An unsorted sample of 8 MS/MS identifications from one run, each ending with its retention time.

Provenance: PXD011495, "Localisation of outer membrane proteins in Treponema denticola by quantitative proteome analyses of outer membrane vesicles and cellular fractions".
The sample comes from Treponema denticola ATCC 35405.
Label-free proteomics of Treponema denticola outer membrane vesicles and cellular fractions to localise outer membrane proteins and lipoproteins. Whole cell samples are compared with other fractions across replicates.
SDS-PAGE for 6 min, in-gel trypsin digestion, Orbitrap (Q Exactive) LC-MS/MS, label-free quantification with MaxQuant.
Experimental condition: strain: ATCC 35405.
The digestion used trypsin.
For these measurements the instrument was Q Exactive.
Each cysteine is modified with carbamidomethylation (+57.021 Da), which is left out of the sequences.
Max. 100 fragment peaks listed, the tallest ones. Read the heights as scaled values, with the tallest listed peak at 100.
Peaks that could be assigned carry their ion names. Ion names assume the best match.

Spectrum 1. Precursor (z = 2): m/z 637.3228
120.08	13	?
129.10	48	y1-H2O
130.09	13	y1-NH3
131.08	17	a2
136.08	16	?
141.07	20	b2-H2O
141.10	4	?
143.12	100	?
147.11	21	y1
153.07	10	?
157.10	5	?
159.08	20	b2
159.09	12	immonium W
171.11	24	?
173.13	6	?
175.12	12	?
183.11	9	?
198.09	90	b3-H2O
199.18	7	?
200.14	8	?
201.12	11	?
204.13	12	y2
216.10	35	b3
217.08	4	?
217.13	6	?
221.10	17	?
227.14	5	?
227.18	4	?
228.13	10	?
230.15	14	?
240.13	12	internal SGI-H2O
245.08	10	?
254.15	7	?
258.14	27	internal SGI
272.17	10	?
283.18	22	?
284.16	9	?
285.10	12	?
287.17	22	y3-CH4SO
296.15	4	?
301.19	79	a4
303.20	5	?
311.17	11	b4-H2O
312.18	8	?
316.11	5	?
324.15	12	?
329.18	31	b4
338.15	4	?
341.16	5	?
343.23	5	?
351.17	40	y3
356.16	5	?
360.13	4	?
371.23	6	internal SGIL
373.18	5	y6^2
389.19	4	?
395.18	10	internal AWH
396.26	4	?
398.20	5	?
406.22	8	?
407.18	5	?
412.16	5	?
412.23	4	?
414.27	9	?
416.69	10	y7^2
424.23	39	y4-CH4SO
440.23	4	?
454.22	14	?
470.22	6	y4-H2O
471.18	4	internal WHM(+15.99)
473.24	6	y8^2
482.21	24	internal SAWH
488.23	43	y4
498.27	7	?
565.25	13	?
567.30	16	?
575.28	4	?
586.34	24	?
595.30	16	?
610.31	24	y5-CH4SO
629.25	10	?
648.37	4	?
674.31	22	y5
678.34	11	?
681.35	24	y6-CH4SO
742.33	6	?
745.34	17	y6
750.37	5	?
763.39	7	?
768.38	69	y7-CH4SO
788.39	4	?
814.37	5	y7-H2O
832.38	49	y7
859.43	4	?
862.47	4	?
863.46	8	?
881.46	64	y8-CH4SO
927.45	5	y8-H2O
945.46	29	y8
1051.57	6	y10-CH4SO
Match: ASGILSAWHM(+15.99)GK
Estimated confidence: very high
RT: 49.5 min

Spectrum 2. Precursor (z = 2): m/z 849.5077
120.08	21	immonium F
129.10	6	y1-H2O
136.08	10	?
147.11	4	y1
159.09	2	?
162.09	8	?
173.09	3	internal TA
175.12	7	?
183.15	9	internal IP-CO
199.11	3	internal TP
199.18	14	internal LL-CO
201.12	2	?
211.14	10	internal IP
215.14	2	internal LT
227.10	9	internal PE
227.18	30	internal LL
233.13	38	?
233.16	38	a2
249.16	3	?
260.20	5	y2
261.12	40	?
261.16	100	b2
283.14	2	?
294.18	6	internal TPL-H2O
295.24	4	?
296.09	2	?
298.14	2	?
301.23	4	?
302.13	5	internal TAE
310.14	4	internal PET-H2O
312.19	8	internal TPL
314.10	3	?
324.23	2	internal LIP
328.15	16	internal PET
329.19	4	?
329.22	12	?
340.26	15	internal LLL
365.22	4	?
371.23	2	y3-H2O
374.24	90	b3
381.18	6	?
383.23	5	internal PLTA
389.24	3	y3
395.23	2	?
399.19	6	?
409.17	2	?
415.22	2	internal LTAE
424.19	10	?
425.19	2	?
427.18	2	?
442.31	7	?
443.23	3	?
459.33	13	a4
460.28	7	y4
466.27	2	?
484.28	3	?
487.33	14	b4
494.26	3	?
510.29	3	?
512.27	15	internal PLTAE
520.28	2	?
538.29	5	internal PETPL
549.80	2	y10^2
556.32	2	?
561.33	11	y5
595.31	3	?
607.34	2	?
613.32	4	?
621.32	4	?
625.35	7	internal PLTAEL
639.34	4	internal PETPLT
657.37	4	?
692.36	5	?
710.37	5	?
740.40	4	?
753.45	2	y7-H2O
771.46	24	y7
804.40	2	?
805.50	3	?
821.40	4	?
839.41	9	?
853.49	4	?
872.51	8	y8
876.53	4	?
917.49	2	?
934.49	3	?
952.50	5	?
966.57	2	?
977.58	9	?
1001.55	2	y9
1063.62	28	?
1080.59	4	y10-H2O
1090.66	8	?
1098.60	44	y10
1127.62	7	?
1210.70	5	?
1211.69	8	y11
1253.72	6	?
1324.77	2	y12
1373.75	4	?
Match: FLLLIPETPLTAELK
Estimated confidence: very high
RT: 81.1 min

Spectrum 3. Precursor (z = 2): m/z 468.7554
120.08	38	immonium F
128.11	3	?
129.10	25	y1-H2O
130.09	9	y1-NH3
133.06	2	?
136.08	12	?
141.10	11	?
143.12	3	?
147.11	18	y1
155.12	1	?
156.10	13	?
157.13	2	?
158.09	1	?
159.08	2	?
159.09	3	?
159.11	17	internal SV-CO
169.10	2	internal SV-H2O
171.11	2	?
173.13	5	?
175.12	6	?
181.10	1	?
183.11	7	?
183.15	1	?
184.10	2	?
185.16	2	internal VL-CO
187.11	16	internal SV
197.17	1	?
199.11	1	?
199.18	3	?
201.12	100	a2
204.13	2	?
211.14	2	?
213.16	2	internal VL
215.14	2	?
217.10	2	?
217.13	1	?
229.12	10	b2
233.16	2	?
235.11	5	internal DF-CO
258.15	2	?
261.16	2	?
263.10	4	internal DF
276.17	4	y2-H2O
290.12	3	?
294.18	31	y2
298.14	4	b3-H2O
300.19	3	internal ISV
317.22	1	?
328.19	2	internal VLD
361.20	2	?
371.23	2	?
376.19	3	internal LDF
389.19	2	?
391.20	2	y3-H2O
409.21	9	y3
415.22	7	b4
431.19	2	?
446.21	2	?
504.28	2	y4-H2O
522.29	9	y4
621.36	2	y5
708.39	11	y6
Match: DISVLDFK
Estimated confidence: very high
RT: 74.0 min

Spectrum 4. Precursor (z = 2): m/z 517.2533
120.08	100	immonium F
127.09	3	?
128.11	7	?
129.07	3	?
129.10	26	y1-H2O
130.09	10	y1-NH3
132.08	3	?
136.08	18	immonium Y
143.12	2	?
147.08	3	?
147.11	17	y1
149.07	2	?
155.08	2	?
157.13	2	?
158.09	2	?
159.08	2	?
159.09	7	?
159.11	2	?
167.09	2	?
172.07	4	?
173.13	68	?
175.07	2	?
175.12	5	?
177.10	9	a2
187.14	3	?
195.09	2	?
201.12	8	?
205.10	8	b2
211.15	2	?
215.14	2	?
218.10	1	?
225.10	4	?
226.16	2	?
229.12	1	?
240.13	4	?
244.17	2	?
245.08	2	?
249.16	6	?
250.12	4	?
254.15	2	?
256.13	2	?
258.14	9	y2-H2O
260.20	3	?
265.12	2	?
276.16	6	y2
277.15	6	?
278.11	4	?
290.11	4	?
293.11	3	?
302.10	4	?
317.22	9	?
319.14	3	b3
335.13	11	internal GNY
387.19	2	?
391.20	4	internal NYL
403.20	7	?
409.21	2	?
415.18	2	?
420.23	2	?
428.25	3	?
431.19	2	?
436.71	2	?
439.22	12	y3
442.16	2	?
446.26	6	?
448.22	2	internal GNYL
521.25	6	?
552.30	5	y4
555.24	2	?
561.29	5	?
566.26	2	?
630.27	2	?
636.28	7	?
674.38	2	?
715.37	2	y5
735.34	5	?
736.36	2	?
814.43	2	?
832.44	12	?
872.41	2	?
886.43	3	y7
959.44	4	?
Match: FGNYLYEK
Estimated confidence: very high
Likely also present: SIGTIDEGLK (2+, m/z 516.78): b2 201.12, y2 260.20, y3 317.22, y4 446.26, y5 561.29, y6 674.38, y8 832.44
RT: 47.3 min

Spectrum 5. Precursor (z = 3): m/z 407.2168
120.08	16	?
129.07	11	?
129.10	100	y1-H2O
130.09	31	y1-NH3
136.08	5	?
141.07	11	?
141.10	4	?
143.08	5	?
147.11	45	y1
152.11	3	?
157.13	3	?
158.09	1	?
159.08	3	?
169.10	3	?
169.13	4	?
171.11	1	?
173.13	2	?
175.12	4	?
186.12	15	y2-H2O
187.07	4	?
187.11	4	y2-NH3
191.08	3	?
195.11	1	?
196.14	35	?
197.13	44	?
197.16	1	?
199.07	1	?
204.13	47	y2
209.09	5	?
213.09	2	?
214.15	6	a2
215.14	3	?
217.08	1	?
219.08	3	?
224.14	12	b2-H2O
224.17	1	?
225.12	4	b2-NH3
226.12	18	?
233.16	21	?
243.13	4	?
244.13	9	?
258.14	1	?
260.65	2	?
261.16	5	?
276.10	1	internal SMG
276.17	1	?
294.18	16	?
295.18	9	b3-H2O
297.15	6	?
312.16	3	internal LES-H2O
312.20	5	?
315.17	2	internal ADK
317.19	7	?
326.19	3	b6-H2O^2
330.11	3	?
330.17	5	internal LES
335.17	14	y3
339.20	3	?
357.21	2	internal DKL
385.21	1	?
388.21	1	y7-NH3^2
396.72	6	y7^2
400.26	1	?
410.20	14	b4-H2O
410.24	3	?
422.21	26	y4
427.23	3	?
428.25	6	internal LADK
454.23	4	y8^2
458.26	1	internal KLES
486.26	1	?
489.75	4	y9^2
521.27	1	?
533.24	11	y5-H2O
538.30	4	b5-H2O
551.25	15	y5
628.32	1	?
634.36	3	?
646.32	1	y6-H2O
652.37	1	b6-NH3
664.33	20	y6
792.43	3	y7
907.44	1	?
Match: QLADKLESMGK
Estimated confidence: very high
RT: 43.0 min

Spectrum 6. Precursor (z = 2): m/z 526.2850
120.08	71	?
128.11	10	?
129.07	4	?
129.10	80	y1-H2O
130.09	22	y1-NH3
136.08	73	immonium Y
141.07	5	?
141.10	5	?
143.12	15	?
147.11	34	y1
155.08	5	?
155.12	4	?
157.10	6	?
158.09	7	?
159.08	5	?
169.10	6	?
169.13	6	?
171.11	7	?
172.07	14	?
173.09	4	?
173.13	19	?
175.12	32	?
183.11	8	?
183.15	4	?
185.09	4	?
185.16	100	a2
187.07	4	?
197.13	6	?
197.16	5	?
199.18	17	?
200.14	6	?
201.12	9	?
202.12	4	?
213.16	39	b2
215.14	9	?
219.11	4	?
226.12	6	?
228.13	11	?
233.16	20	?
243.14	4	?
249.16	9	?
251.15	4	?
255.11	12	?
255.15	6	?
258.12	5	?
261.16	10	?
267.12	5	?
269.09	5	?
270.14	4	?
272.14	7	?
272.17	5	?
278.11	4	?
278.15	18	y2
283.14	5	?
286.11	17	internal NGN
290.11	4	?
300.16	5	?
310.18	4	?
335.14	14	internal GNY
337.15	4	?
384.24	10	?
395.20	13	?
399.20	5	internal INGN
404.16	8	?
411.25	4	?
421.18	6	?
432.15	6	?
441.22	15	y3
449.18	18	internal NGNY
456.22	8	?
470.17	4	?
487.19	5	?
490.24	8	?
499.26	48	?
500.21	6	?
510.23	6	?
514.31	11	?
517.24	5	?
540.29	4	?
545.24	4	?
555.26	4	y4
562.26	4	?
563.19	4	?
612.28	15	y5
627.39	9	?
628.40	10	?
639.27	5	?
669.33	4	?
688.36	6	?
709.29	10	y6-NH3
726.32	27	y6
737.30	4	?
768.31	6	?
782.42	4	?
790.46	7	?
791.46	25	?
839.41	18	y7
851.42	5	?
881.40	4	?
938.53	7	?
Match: VLINGNYMK
Estimated confidence: very high
RT: 47.9 min

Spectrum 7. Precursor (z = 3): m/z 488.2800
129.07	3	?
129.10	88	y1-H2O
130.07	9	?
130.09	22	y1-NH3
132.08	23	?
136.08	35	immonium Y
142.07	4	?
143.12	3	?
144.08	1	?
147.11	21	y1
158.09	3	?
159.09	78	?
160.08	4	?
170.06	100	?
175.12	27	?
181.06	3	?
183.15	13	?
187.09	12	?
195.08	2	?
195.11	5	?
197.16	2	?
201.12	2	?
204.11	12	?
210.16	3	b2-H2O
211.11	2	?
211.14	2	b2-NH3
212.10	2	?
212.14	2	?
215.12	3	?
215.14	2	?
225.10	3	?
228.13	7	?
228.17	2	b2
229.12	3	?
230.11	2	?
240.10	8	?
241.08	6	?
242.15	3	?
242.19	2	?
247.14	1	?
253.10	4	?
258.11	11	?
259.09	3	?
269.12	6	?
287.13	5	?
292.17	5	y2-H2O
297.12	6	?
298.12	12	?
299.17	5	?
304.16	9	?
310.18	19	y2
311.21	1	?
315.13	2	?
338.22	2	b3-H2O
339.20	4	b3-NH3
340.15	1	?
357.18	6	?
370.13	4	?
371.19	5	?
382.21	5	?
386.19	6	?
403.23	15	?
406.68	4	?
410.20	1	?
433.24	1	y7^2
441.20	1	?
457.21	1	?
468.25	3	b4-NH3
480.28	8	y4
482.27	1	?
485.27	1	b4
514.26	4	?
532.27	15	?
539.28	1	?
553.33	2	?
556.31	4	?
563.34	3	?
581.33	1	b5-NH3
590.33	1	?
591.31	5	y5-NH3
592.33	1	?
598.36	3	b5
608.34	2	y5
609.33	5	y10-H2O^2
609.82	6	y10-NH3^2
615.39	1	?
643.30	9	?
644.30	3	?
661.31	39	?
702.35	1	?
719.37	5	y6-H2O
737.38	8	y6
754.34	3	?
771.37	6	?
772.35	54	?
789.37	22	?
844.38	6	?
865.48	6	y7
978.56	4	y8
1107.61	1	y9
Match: KVQELKEQGLYK
Estimated confidence: very high
Likely also present: WQEEVER (2+, m/z 488.23): y1 175.12, y2 304.16, y3 403.23, y4 532.27, y5 661.31, y6 789.37
RT: 30.5 min

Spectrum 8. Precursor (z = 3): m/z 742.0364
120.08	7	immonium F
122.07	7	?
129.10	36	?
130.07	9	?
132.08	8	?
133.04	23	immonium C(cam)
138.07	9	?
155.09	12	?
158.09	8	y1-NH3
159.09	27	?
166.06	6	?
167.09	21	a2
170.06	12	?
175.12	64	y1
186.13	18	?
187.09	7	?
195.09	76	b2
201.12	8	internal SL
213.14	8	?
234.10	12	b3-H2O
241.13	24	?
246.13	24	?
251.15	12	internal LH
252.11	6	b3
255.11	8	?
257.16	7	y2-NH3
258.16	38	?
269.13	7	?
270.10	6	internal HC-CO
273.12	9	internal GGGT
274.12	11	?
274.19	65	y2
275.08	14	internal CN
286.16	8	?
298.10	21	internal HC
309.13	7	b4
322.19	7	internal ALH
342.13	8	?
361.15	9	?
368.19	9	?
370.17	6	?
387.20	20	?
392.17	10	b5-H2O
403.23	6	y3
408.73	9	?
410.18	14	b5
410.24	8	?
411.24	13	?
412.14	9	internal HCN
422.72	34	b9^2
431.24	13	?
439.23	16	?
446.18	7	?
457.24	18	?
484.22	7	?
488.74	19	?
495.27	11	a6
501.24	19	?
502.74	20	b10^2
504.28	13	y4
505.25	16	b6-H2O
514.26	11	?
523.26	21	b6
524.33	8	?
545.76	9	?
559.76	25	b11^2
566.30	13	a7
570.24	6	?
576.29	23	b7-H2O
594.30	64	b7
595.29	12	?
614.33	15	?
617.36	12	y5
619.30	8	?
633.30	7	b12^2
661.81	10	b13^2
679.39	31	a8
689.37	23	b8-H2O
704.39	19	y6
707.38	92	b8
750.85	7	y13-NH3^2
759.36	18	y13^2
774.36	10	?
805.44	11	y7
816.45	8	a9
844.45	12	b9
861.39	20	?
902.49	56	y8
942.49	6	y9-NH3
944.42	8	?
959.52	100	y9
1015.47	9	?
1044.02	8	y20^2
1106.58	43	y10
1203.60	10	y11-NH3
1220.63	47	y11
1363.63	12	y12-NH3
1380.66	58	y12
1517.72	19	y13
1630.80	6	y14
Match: HGGGTIALHCNFGPTSLTEVR
Estimated confidence: very high
RT: 57.8 min